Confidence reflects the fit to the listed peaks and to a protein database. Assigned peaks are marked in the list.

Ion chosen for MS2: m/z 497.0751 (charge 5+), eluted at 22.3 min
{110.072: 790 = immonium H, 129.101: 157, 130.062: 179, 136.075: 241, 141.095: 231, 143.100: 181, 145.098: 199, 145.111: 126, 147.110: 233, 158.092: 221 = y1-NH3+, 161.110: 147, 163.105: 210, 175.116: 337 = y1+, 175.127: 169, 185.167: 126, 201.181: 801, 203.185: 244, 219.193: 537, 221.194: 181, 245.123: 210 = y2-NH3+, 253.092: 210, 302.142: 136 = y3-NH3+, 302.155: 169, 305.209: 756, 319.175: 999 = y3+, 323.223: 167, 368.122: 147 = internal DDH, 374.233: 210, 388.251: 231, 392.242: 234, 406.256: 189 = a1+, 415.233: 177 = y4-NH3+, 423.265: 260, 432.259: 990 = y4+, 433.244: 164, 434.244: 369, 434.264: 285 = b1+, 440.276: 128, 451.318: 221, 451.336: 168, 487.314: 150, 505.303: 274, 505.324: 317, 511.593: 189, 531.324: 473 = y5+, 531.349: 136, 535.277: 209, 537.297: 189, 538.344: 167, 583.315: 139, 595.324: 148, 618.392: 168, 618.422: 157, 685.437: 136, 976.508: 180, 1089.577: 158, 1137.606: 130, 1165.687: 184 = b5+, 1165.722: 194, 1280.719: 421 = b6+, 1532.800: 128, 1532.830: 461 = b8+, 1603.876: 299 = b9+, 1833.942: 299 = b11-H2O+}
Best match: [iTRAQ8plex]-EALK[iTRAQ8plex]DDHDAFTVVIGSR, secure
PTMs: an iTRAQ 8-plex tag on the N-terminus and an iTRAQ 8-plex tag on K4; Error: -3.8 ppm; Intensity explained: 39%; Cleavages seen: 9 of 16

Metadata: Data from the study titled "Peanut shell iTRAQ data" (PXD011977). In terms of species, the sample is from Arachis hypogaea. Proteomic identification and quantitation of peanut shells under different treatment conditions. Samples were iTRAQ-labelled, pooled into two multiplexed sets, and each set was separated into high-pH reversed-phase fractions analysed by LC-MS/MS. The sample: run type: fraction series; material: shell; extract: high-pH reversed-phase peptide fraction; itraq channels: mixed treatment conditions. Proteins were cut into peptides with trypsin. Measured on TripleTOF 5600.